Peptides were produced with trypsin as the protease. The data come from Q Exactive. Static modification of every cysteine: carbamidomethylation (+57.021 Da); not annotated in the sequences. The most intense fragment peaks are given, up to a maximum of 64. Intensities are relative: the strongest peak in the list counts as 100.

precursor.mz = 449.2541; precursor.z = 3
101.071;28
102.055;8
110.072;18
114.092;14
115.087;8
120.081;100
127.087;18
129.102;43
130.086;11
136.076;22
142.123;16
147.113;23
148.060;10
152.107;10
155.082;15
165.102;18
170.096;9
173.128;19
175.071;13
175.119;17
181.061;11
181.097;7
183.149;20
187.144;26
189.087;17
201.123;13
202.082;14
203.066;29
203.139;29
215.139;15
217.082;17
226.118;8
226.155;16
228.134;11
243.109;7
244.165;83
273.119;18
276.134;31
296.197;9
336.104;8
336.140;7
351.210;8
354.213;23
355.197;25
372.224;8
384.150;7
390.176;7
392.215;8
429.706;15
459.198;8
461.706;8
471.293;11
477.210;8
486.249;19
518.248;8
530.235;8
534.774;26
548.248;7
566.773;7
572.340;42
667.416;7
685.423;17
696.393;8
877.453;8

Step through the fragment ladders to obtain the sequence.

The precursor at m/z 449.2541, charge 3+, has a neutral mass of 1344.740 Da.

From the C-terminus, the y series, with water plus one proton (19.018) as its origin:
y1 147.113: +128.095 = K
y2 244.165: +97.052 = P
y3 372.224: +128.059 = Q
y4 471.293: +99.069 = V
y5 572.340: +101.047 = T
y6 685.423: +113.083 = L/I
What remains between the final y ion and the whole peptide (MH+)? 660.32 = a gap of unknown composition

b ladder (N-terminus first), start = proton (1.007):
b2 276.134: +275.127 = a gap that may be F + Q, or K + M(+15.99) (this step gives no order)
b3 390.176: +114.042 = N
b4 477.210: +87.034 = S
b5 548.248: +71.038 = A

b 548.248 plus y 685.423 differs from the neutral mass plus two protons by 113.08 = L/I

Putting the steps together: <gap 275.127>NSALLTVQPK. This is not a full sequence. L = Leu or Ile.

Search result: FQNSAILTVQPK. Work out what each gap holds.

The gap of 275.127 is FQ, calculated 275.127.
Total: 1344.740 Da calculated, 1344.740 Da from the precursor.

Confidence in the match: 0.99
Ions assigned:
| m/z | ion |
|---|---|
| 101.07 | imm Q |
| 120.08 | imm F |
| 129.10 | y1-18 |
| 130.09 | y1-17 |
| 147.11 | y1 |
| 226.16 | y2-18 |
| 244.17 | y2 |
| 273.12 | internal NSA |
| 276.13 | b2 |
| 354.21 | y3-18 |
| 355.20 | y3-17 |
| 372.22 | y3 |
| 390.18 | b3 |
| 459.20 | b4-18 |
| 471.29 | y4 |
| 477.21 | b4 |
| 530.24 | b5-18 |
| 548.25 | b5 |
| 572.34 | y5 |
| 667.42 | y6-18 |
| 685.42 | y6 |